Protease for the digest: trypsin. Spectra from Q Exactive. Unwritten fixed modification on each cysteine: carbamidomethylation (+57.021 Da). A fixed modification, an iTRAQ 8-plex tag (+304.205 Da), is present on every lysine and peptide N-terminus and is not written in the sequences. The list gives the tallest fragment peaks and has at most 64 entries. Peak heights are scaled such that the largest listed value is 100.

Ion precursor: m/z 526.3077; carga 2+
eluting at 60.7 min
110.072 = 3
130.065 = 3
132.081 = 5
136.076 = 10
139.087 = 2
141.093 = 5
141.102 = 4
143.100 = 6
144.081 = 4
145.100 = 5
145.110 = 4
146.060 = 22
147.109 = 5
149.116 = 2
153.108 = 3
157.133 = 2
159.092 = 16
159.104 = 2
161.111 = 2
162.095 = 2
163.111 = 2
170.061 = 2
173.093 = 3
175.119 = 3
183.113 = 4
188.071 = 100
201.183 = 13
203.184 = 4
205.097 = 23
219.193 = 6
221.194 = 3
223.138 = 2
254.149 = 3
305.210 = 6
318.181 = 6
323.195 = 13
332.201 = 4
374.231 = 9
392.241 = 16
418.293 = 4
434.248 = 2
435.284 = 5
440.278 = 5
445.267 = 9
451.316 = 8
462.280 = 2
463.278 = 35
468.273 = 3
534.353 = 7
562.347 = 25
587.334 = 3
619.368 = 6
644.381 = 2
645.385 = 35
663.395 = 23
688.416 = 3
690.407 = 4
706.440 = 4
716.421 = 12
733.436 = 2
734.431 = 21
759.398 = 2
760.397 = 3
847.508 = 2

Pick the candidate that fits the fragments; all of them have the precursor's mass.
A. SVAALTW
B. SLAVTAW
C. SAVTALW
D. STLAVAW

C: SAVTALW. Looking at matched b and y ions, we get 4 for A, 3 for B, 8 for C and 3 for D.

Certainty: high, 99%
Peak annotations:
  205.097 y1+
  318.181 y2+
  392.241 b1+
  463.278 b2+
  562.347 b3+
  663.395 b4+
  734.431 b5+
  847.508 b6+
  445.267 b2-H2O+
  645.385 b4-H2O+
  716.421 b5-H2O+
  435.284 a2+
  534.353 a3+
  706.440 a5+
  173.093 int(TA)
  159.092 W immonium
  305.210 whole tag